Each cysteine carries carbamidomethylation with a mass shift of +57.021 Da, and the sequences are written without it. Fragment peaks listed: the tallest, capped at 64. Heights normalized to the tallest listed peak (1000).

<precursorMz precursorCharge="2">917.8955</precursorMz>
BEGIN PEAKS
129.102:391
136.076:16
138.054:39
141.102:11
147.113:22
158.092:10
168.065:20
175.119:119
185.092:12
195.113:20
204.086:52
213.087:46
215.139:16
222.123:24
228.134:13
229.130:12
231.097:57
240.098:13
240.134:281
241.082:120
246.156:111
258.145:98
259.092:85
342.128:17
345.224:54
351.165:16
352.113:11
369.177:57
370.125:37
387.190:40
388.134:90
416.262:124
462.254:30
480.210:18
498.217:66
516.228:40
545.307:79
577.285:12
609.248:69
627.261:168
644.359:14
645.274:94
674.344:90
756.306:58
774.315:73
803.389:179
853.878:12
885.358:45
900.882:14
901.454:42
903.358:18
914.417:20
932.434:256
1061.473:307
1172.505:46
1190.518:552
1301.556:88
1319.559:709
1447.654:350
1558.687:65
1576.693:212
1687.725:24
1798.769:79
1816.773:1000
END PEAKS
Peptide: Q(deam)EEKEEEEEEEAVAR (0.99)
Formula: C73H115N19O36; Calculated monoisotopic mass: 1833.7752 Da; Intensity explained: 70%; Bond coverage: 13 of 14; Source protein: Chromogranin-A (Chga, P26339); Protein's organism: Mus musculus
Marked peaks:
1319.559	y11
1190.518	y10
1447.654	y12
1061.473	y9
240.134	int(EK-H2O)
932.434	y8
1576.693	y13
803.389	y7
627.261	b5-H2O
416.262	y4
241.082	b2-H2O
175.119	y1
246.156	y2
258.145	int(EK)
645.274	b5
388.134	b3
674.344	y6
1301.556	y11-H2O
259.092	b2
545.307	y5
774.315	b6
498.217	b4-H2O
1558.687	y13-H2O
756.306	b6-H2O
369.177	int(EEK-H2O)
231.097	a2
345.224	y3
1172.505	y10-H2O
516.228	b4
387.190	int(EEK)
370.125	b3-H2O
1687.725	y14-H2O
914.417	y8-H2O
903.358	b7
229.130	y2-NH3
158.092	y1-NH3

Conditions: The sample analysed here came from Mus musculus. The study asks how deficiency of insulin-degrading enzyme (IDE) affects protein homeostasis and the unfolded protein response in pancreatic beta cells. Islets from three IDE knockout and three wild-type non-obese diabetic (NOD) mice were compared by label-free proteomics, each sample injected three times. The peptides come from proteins digested with trypsin. The experiment used timsTOF as its mass spectrometer. Processing: isotope clusters collapsed and converted to charge 1; other peaks left as measured.